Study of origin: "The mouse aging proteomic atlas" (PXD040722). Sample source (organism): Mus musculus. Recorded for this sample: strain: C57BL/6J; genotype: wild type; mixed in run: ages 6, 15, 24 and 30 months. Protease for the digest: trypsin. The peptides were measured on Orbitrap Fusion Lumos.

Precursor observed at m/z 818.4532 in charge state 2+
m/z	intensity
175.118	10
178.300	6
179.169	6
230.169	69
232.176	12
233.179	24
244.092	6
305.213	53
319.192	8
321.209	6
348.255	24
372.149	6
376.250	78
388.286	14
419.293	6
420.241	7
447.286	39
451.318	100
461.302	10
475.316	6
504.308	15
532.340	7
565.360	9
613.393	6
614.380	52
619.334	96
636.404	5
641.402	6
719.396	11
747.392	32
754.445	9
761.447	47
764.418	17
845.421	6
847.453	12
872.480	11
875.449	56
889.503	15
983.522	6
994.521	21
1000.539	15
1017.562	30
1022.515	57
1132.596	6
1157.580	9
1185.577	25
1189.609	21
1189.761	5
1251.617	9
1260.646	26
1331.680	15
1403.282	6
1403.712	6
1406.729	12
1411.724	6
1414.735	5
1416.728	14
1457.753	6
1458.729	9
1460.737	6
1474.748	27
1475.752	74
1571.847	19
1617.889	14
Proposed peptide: (+304.21)-AAGDQQFYK(+304.21) [near certain, 99%]
Mods: a TMTpro tag on the N-terminus and a TMTpro tag on K9; Monoisotopic mass: 1634.8914 Da; Precursor mass error: +0.3 ppm; Intensity explained: 64%; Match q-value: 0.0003; Protein: DENN domain-containing protein 3 (Dennd3, A2RT67); Position in protein: 476-484; Precursor neutral mass: 1634.892 Da; Order not shown by the fragments: none
Fragment annotation: 244.092: DQ internal | 305.213: cleaved tag | 348.255: a1 | 372.149: DQQ internal | 376.250: b1 | 419.293: a2 | 447.286: b2 | 451.318: y1 | 504.308: b3 | 614.380: y2 | 619.334: b4 | 719.396: a5 | 747.392: b5 | 761.447: y3 | 847.453: a6 | 872.480: y4-17 | 875.449: b6 | 889.503: y4 | 994.521: a7 | 1000.539: y5-17 | 1017.562: y5 | 1022.515: b7 | 1132.596: y6 | 1157.580: a8 | 1185.577: b8 | 1189.609: y7 | 1260.646: y8